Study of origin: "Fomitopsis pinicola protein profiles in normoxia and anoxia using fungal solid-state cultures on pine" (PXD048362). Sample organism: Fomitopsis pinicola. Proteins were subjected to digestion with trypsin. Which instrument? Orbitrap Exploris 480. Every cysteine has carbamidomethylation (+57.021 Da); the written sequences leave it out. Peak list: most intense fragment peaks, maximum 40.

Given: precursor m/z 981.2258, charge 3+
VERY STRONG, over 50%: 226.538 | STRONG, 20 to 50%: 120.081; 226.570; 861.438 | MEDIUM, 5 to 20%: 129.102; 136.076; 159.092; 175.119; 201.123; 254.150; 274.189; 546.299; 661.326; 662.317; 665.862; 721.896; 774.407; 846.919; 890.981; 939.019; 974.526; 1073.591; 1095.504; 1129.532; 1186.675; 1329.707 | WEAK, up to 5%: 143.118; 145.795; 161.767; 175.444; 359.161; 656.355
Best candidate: VTAPGKLIYVDDGILSLLVLSIDGTNVR [90%]
PTMs: none
Molecular formula: C133H225N33O41
Theoretical neutral mass: 2940.6536 Da
Intensity explained: 42%
Bonds covered: 12 of 27
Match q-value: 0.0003
Source protein: Pyruvate kinase (FOMPIDRAFT_87594, S8EID1)
Residues: 161-188
Residues whose order the peaks leave open: V1-T2, A3-G13, L15-L17, G24-N26
Assigned peaks: 861.438 (y8); 974.526 (y9); 661.326 (y6); 774.407 (y7); 1073.591 (y10); 136.076 (immonium Y); 546.299 (y5); 175.119 (y1); 1329.707 (b13); 201.123 (b2); 254.150 (b3-H2O); 1186.675 (y11); 721.896 (b14++); 274.189 (y2); 656.355 (b13-H2O++)